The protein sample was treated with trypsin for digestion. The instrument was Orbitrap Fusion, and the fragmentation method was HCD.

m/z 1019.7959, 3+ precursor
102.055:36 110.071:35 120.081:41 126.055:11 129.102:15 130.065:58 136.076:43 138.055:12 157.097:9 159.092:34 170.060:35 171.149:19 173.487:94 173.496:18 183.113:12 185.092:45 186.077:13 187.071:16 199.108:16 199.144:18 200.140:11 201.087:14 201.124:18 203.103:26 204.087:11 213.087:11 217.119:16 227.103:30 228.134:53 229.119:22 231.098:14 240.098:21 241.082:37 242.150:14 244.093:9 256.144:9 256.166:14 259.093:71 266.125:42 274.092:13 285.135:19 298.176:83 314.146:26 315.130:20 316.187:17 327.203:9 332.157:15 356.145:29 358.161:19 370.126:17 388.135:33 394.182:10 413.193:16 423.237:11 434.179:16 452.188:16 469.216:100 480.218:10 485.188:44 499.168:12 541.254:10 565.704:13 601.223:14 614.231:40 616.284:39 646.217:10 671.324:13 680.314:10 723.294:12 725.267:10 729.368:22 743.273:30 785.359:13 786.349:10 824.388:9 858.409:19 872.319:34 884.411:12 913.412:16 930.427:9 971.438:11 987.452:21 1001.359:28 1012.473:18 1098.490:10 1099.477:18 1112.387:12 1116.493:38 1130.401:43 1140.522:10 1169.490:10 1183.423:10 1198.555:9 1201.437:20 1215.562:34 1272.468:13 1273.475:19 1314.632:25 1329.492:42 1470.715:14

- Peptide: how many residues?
  Residues: 27.

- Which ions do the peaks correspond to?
  469.216 (y4), 298.176 (b3-H2O), 228.134 (internal AGV), 185.092 (b2-H2O), 485.188 (internal PEEE), 120.081 (Imm-F), 614.231 (internal PEEEE), 616.284 (y5), 1116.493 (y9), 102.055 (Imm-E), 110.071 (Imm-H), 1215.562 (y10), 388.135 (internal EEE), 743.273 (internal PEEEEE), 356.145 (internal PEE), 203.103 (b2), 314.146 (y3-H2O), 1314.632 (y11), 729.368 (y6), 987.452 (y8), 315.130 (y3-NH3), 858.409 (y7), 358.161 (internal VEE), 1099.477 (y9-NH3), 370.126 (internal EEE-H2O), 316.187 (b3), 452.188 (y4-NH3), 187.071 (y2-NH3), 413.193 (internal FHQ), 332.157 (y3), 256.166 (internal GVV), 1470.715 (y13), 671.324 (b6), 541.254 (internal FHQQ), 394.182 (internal HQQ), 1169.490 (b10-H2O), 1098.490 (y9-H2O), 327.203 (internal AGVV)

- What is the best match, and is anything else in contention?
  TTIPEEEEEEEEAAGVVVEEELFHQQG (99%)

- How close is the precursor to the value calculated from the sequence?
  Taking 1019.7947 as the calculated m/z, the error equals +1.2 ppm.

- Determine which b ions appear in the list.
  b2, b3 and b6.

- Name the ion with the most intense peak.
  It is y4 at m/z 469.216: the last 4 residues (HQQG), charge 1+.